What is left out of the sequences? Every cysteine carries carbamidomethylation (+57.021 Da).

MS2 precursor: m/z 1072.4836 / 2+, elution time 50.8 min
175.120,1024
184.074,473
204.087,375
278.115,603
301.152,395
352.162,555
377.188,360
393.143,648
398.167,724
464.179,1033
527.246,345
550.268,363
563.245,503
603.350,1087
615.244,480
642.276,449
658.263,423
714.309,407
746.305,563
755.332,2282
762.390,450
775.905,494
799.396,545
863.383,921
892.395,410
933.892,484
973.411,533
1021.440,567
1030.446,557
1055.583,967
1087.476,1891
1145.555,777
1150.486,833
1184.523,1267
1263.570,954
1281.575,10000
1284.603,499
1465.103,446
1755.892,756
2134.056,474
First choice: GGSVNYDAVPPGGPSFDHEEL
Certainty: fairly high
Mods: none
Formula: C94H134N24O34
Backbone bonds with an ion: 8 of 20
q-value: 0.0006
Observed mass: 2142.953 Da
Order not fixed by the main ion series: G1-V4, N5-V9, P14-F16, H18-L21
Fragment annotation:
175.120,1024 ?
184.074,473 b3-H2O
204.087,375 ?
278.115,603 int NY
301.152,395 b4
352.162,555 ?
377.188,360 ?
393.143,648 int NYD
398.167,724 b5-NH3
464.179,1033 int NYDA
527.246,345 y4
550.268,363 ?
563.245,503 ?
603.350,1087 ?
615.244,480 ?
642.276,449 y5
658.263,423 ?
714.309,407 ?
746.305,563 b8-H2O
755.332,2282 ?
762.390,450 ?
775.905,494 ?
799.396,545 ?
863.383,921 b9
892.395,410 ?
933.892,484 b19-NH3++
973.411,533 y8
1021.440,567 ?
1030.446,557 y9
1055.583,967 ?
1087.476,1891 y10
1145.555,777 ?
1150.486,833 ?
1184.523,1267 y11
1263.570,954 y12-H2O
1281.575,10000 y12
1284.603,499 ?
1465.103,446 ?
1755.892,756 ?
2134.056,474 ?

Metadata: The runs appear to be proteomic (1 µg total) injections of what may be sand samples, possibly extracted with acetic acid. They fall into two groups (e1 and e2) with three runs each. Proteins were cut into peptides with trypsin. Note that fragmentation was by HCD.